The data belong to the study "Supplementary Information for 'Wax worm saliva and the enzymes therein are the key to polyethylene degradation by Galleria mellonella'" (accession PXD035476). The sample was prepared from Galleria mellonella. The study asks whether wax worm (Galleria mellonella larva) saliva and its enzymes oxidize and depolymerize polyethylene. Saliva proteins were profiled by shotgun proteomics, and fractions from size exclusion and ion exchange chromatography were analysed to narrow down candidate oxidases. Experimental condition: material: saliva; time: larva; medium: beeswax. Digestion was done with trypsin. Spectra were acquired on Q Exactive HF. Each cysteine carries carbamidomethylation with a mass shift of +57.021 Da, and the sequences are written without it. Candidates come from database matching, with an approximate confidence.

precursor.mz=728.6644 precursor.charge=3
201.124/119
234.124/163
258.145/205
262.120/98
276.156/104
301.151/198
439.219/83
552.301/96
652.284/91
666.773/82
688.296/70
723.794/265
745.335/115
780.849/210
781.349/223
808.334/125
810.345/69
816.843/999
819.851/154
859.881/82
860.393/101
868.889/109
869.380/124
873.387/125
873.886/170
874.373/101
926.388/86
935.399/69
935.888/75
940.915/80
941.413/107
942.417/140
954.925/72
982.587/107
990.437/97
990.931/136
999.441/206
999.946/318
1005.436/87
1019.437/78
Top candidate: SVNFVGNYWQANVDLYEK, carrying a calcium ion in place of two protons (+37.947 Da) at an undetermined site, tentative
Measured neutral mass: 2182.971 Da
Matched peaks:
999.946,y16++ isotope
999.441,y16++
258.145,y2-H2O
301.151,b3
942.417,y15++
990.931,y16-NH3++
868.889,y14++
276.156,y2
990.437,y16-H2O++
552.301,y4
652.284,y10++
439.219,y3
859.881,y14-H2O++
810.345,y13-H2O++